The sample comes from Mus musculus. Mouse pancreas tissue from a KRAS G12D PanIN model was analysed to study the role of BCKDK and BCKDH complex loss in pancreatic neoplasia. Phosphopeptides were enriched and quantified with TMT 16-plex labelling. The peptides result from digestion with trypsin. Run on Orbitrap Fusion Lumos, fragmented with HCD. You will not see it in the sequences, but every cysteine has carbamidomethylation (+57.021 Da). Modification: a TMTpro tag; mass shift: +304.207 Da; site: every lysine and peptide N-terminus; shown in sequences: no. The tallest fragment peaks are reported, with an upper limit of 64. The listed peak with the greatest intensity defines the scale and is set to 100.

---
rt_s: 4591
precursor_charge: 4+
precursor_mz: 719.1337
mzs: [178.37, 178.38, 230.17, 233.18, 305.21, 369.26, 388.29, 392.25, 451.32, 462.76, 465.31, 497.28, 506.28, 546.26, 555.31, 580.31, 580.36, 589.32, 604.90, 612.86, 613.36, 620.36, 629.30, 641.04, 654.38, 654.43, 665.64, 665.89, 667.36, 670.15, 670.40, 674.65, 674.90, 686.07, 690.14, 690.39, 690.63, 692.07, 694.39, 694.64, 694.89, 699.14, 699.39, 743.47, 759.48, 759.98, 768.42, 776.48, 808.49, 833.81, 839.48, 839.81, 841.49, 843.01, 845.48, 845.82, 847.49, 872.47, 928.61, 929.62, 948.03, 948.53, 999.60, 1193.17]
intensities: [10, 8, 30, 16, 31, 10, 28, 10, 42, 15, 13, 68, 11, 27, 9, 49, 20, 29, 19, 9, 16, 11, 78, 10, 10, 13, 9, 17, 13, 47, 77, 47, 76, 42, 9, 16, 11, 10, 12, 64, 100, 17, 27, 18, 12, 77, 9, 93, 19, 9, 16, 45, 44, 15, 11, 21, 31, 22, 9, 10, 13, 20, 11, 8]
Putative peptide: SYVNRS[+79.9663]PS[+79.9663]PNVKPVEK, 99%
Modifications: phosphorylation on S6 and phosphorylation on S8 | Calculated monoisotopic mass: 2872.5071 Da | Intensity explained: 42% | From protein: BCLAF1 and THRAP3 family member 3 (Bclaf3, A2AG58)
Labelled peaks: {"cleaved tag": 305.21, "b1": 392.25, "y1": 451.32, "b5²⁺": 462.76, "b6-H3PO4²⁺": 497.28, "b6²⁺": 546.26, "b2": 555.31, "y2": 580.36, "y5²⁺": 604.90, "b8-H3PO4²⁺": 629.30, "b3": 654.38, "y6²⁺": 654.43, "prec-H3PO4⁴⁺": 694.64, "prec-H3PO4⁴⁺+i": 694.89, "internal PNVK": 743.47, "y8²⁺": 759.98, "b4": 768.42, "y4": 776.48, "y10-H3PO4²⁺": 843.01}